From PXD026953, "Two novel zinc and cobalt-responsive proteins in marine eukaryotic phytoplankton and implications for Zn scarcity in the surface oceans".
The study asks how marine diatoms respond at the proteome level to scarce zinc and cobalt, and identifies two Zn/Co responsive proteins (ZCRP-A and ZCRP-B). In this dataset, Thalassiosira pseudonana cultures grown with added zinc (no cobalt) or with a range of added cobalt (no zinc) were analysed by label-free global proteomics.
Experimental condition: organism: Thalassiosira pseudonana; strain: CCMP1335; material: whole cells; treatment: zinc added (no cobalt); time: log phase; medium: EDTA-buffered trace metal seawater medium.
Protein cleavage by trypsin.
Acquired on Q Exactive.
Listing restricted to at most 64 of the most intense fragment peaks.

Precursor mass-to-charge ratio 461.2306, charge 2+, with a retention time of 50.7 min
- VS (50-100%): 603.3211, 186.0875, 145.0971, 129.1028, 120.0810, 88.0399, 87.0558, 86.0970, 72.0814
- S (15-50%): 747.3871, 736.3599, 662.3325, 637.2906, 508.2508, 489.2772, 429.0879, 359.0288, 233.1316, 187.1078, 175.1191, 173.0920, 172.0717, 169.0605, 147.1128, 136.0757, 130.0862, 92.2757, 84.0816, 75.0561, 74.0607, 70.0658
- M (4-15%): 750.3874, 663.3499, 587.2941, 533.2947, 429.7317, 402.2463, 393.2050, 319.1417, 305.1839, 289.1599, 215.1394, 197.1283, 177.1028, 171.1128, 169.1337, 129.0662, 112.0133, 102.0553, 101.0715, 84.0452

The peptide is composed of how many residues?
The peptide has 8 residues.

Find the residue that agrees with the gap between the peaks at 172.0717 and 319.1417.
gap=147.0700; residue=phenylalanine (F); residue mass=147.0684

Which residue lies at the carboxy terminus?
The residue is arginine (R).

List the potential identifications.
NGFNSINR
Est. probability: 99%
Runners-up: none close

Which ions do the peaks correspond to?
{"immonium L/I": 86.0970, "a_1": 87.0558, "immonium F": 120.0810, "b_2": 172.0717, "y_1": 175.1191, "y_2": 289.1599, "b_3": 319.1417, "y_3": 402.2463, "y_4": 489.2772, "y_5": 603.3211, "y_6": 750.3874}

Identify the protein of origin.
WSC domain-containing protein (THAPSDRAFT_23685, B8C6H6, Thalassiosira pseudonana), residues 130 to 137.

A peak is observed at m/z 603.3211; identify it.
For m/z 603.3211, the assignment is y_5: the last 5 residues (NSINR), charge 1+.